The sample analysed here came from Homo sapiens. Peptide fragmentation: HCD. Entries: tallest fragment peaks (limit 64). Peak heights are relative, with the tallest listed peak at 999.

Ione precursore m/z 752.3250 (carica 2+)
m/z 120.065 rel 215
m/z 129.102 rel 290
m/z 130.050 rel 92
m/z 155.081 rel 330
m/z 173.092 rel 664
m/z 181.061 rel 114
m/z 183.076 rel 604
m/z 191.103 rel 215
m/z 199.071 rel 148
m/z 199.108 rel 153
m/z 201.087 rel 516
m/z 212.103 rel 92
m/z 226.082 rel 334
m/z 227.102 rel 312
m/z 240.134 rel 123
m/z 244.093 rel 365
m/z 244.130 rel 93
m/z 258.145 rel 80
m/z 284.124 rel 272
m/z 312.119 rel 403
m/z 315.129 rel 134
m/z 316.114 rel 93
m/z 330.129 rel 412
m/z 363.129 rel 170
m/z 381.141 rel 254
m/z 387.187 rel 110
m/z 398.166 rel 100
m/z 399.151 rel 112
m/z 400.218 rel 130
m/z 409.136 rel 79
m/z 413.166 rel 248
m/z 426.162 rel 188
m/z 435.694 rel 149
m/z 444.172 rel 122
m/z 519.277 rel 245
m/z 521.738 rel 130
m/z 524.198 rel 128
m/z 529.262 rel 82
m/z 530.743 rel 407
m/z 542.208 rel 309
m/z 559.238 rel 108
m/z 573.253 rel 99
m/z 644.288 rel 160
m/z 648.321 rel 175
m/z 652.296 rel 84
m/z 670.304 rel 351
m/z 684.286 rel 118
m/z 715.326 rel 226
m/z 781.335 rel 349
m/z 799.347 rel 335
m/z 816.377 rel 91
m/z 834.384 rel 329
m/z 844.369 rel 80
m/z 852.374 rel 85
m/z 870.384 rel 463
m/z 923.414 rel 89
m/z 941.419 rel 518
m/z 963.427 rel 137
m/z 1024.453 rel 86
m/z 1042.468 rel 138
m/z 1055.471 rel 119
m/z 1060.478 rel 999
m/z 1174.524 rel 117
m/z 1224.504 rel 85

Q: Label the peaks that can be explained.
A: 120.065 (y1), 173.092 (a2), 183.076 (b2-H2O), 191.103 (y2), 199.108 (internal PE-CO), 201.087 (b2), 212.103 (internal NP), 226.082 (internal EN-H2O), 227.102 (internal PE), 240.134 (internal EK-H2O), 244.093 (internal EN), 244.130 (y3-H2O), 258.145 (internal EK), 284.124 (internal PEG), 312.119 (b3-H2O), 315.129 (internal AEN), 316.114 (internal EGE), 330.129 (b3), 387.187 (internal EEK), 398.166 (internal NPEG), 400.218 (internal KEAA), 413.166 (internal PEGE), 426.162 (b4-H2O), 444.172 (b4), 519.277 (y5), 521.738 (y10-H2O^2+), 524.198 (b5-NH3), 530.743 (y10^2+), 542.208 (internal PEGEE), 648.321 (y6), 670.304 (internal PEGEEK), 684.286 (b13-NH3^2+), 816.377 (y8-H2O), 834.384 (y8), 963.427 (y9), 1042.468 (y10-H2O), 1060.478 (y10), 1174.524 (y11), 1224.504 (b11-H2O)

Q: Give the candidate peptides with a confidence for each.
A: EAENPEGEEKEAAT 99%